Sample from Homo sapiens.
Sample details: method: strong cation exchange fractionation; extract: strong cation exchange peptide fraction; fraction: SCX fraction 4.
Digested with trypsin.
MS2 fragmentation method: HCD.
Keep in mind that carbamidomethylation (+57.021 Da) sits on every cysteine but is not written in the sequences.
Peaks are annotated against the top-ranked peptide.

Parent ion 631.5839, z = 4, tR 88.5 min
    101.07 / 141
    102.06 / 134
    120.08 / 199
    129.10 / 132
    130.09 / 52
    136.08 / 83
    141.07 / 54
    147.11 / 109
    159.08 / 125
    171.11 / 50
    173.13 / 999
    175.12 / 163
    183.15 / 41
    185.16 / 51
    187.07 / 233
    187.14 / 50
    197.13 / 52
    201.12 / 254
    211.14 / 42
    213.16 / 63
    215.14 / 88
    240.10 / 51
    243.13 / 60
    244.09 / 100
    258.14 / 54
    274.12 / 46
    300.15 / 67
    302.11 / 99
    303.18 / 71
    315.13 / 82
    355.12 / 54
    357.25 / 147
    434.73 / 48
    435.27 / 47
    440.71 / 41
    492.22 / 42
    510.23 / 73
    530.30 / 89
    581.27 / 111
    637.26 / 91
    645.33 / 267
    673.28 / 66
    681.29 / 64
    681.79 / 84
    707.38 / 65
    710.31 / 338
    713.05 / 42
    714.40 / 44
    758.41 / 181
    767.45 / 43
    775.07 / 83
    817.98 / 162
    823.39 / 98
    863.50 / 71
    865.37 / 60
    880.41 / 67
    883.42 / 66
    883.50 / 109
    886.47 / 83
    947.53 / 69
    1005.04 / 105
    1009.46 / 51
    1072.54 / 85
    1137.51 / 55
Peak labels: 173.13: a2; 201.12: b2; 817.98: y14++; 357.25: y3; 101.07: imm Q; 102.06: imm E; 129.10: y1-H2O; 147.11: y1; 883.50: y15++; 1005.04: y17++; 775.07: y20+++; 315.13: internal GEQ; 947.53: y16++; 300.15: internal LGE; 258.14: b3; 130.09: y1-NH3; 714.40: y6; 767.45: y13++; 713.05: y18+++
ID: SLGEQDQMTLRPPEKVDLEPLK (confidence 99%)
PTMs: none | Precursor mass error: +0.6 ppm | Matched intensity: 41% | Bonds covered: 11 of 21 | Observed mass: 2522.306 Da | Order not fixed by the main ion series: S1-L2, L10-V16, D17-E19, P20-L21